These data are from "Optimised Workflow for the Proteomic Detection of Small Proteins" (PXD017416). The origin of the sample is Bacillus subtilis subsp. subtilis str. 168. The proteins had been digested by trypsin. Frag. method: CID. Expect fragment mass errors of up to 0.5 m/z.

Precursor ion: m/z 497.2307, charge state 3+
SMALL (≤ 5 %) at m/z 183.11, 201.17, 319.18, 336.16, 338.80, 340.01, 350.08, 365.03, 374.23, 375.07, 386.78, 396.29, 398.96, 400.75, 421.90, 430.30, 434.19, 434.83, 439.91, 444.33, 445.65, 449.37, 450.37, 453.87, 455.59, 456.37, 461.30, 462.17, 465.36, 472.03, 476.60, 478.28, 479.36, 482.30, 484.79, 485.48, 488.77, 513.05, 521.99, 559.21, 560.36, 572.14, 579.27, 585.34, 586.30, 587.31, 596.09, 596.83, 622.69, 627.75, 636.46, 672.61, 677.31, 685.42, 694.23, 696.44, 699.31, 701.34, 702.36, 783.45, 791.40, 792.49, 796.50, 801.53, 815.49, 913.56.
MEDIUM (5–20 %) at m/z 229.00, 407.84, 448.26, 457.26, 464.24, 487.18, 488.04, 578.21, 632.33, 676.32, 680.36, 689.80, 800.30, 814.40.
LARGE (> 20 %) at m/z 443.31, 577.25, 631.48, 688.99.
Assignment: IDARENDVEEGDK - high
PTMs: none; Molecular formula: C59H96N18O27; Theoretical neutral mass: 1488.6692 Da; Bond coverage: 7 of 12; Measured neutral mass: 1488.670 Da
Matched peaks: 688.99 = y12(2+), 631.48 = y11(2+), 577.25 = y5, 448.26 = y4, 407.84 = b7(2+), 578.21 = y5 13C, 676.32 = y6, 814.40 = b7, 457.26 = b8(2+), 815.49 = b7 13C, 319.18 = y3, 559.21 = y5-H2O, 586.30 = b10(2+), 791.40 = y7, 521.99 = b9(2+), 338.80 = y6(2+), 913.56 = b8, 699.31 = b6, 201.17 = a2, 449.37 = y4 13C, 677.31 = y6 13C, 560.36 = y5-H2O 13C, 792.49 = y7 13C